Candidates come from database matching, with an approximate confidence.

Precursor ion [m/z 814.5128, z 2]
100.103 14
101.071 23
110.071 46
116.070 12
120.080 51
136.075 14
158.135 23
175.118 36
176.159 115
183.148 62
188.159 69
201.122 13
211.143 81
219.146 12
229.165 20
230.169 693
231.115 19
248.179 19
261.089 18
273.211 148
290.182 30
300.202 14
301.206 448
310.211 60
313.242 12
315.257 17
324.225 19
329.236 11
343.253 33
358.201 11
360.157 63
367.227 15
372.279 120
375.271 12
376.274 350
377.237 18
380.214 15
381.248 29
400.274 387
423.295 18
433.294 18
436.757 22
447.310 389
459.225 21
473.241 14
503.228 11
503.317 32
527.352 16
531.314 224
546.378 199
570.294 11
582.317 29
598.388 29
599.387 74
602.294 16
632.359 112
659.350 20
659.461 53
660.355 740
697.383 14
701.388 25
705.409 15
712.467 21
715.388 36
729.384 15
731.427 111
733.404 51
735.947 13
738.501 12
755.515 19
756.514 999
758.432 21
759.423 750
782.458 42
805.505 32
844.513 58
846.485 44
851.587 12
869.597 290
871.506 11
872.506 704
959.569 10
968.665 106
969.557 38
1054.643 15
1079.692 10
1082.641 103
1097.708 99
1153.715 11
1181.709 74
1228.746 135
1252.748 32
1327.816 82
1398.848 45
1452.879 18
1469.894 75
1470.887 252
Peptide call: (+229.16)-AVMEVLPLVAK(+229.16)
Reliability: 99%
Modified residues: a TMT 6/10/11-plex tag on the N-terminus and a TMT 6/10/11-plex tag on K11; Calculated monoisotopic mass: 1627.0148 Da; Error: -2.3 ppm; Share of listed intensity explained: 83%; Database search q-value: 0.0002; Source protein: Uncharacterized protein (NEMVEDRAFT_v1g222046, A7T431); Residues: 492-502; Protein's organism: Nematostella vectensis; Measured neutral mass: 1627.011 Da; Order not fixed by the main ion series: none
Fragment matches:
y1 +K(+229.16): 376.274
y2 +A: 447.310
y3 +V: 546.378
y4 +L: 659.461
y5 +P: 756.514
y6 +L: 869.597
y7 +V: 968.665
y8 +E: 1097.708
y9 +M: 1228.746
y10 +V: 1327.816
b1 +(+229.16)-A: 301.206
b2 +V: 400.274
b3 +M: 531.314
b4 +E: 660.355
b5 +V: 759.423
b6 +L: 872.506
b7 +P: 969.557
b8 +L: 1082.641
b9 +V: 1181.709
b10 +A: 1252.748
y8-H2O: 1079.692
a1: 273.211
a2: 372.279
a3: 503.317
a4: 632.359
a5: 731.427
a6: 844.513
a8: 1054.643
a9: 1153.715
prec-H2O 2+: 805.505
internal-LP-CO: 183.148
internal-LP: 211.143
internal-VM: 231.115
internal-ME: 261.089
internal-VLP: 310.211
internal-LPL: 324.225
internal-VME: 360.157
internal-PLVA: 381.248
internal-VLPL: 423.295
internal-VMEV: 459.225
internal-MEVL: 473.241
cleaved tag: 230.169

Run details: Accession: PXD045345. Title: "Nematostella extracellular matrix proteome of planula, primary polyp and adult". The sample was taken from Nematostella vectensis. The sample: material: decellularized mesoglea (extracellular matrix). The proteins underwent trypsin digestion. Measured on Q Exactive.